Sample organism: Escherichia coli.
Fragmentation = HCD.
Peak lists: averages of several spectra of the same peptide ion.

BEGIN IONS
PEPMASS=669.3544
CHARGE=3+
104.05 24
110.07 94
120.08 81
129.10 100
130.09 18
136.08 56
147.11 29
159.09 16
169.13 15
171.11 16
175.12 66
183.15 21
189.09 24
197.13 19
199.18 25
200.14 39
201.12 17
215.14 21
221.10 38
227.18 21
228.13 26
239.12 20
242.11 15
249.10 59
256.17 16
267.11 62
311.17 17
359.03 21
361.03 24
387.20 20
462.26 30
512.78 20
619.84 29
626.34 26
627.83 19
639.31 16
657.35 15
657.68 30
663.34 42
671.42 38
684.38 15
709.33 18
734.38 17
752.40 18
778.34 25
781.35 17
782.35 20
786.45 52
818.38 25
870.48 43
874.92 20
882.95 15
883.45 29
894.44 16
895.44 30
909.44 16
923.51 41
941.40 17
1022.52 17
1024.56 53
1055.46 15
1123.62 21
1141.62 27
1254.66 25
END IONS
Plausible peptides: {"EHGTTLIMVTHDLQLAAR": "99%"}
Share of listed intensity explained: 47%
Source protein: Uncharacterized ABC transporter ATP-binding protein YbbA (ybbA, P0A9T8)
Residues: 195-212
Residues the ladder does not order: G3-L6, L13-A17
Assigned peaks: 104.05: immonium M, 110.07: immonium H, 175.12: y1, 197.13: internal-TL-H2O, 199.18: internal-LI-CO, 201.12: internal-VT, 215.14: internal-TL, 227.18: internal-LI, 239.12: a2, 249.10: b2-H2O, 256.17: internal-LAA, 267.11: b2, 462.26: y8 2+, 512.78: y9 2+, 626.34: y17 3+, 627.83: y11 2+, 639.31: b6, 671.42: y6, 684.38: y12 2+, 734.38: b7-H2O, 752.40: b7, 786.45: y7, 870.48: y16 2+, 923.51: y8, 1024.56: y9, 1123.62: y10, 1254.66: y11